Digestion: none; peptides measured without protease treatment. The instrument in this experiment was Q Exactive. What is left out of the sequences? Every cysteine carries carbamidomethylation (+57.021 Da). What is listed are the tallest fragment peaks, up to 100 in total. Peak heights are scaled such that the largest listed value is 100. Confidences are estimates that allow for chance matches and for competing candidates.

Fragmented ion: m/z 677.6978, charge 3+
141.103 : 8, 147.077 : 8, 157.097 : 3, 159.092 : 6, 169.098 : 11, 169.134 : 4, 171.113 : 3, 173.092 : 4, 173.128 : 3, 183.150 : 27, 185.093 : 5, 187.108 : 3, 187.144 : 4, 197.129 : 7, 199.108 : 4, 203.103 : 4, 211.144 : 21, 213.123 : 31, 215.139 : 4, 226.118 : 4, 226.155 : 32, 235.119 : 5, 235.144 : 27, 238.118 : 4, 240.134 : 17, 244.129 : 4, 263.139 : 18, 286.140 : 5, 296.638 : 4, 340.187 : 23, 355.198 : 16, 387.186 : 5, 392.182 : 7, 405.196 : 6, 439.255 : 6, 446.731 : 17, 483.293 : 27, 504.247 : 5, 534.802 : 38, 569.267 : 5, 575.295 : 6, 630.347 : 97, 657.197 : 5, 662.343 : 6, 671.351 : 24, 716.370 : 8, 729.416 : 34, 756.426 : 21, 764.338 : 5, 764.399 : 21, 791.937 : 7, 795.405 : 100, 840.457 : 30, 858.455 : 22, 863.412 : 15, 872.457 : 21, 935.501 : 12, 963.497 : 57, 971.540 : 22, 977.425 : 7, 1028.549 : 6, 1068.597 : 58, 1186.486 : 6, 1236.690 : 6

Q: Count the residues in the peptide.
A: 18 residues long.

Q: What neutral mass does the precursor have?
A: Computed: 2030.072 Da. Method: (m/z − 1.00728) × 3.

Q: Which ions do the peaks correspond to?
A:
- 141.10: int(PA-28)
- 157.10: b3^2
- 169.10: int(PA)
- 169.13: int(VP-28)
- 183.15: int(PL-28)
- 185.09: int(PS)
- 197.13: int(VP)
- 199.11: b4-17^2
- 203.10: y3^2
- 211.14: int(PL)
- 226.16: b2
- 286.14: int(PST)
- 340.19: int(PLE)
- 355.20: int(PKE)
- 387.19: y3-18
- 405.20: y3
- 439.26: int(PLEV)
- 446.73: b8^2
- 483.29: int(PKEK)
- 504.25: int(PSTFA)
- 534.80: y9^2
- 630.35: y5
- 729.42: y6
- 795.41: b7
- 858.46: y7
- 935.50: a9
- 963.50: b9
- 971.54: y8
- 1068.60: y9
- 1236.69: y11

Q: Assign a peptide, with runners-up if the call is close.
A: KPSTFAYPAPLEVPKEKE (99%)

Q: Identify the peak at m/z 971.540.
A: m/z 971.540 is due to y8, that is, the last 8 residues (LEVPKEKE), charge 1+.